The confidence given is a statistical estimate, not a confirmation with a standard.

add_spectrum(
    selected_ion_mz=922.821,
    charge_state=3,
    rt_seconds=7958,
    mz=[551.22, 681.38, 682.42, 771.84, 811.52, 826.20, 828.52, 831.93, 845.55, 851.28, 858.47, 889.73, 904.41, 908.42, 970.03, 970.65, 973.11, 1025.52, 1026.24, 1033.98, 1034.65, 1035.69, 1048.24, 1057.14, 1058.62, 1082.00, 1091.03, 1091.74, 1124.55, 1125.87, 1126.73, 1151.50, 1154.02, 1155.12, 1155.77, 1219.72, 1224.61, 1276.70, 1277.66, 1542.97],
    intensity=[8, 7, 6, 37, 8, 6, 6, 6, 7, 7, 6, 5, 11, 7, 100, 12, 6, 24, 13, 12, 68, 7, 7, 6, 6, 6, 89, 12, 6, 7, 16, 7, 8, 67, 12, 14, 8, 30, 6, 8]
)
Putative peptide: TLNEGAIEPWIPTSSDFYPTLLK(+8.01)R(+10.01)
Conf.: fairly high, 90%
PTMs: a heavy SILAC label on K23 and a heavy SILAC label on R24; Elemental formula: C115[13C]12H194N24[15N]6O38; Theoretical neutral mass: 2765.4395 Da; Share of listed intensity explained: 70%; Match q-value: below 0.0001; Source protein: UvrABC system protein A (uvrA, P63382); Organism: Staphylococcus aureus
Peak labels: 681.38 is b7-H2O; 771.84 is y13^2; 811.52 is b8-NH3; 970.03 is y16^2; 1025.52 is y17-H2O^2; 1034.65 is y17^2; 1091.03 is y18^2; 1126.73 is y19^2; 1155.12 is y20^2; 1219.72 is y21^2; 1224.61 is b11; 1276.70 is y22^2; 1542.97 is y13

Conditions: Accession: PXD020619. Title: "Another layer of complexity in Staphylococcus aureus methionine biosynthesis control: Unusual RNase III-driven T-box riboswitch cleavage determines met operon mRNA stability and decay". Organism: Staphylococcus aureus subsp. aureus str. Newman. Proteins were proteolysed with trypsin. Ion dissociation was performed by CID. The fragment scans are low resolution (about ±0.5 m/z).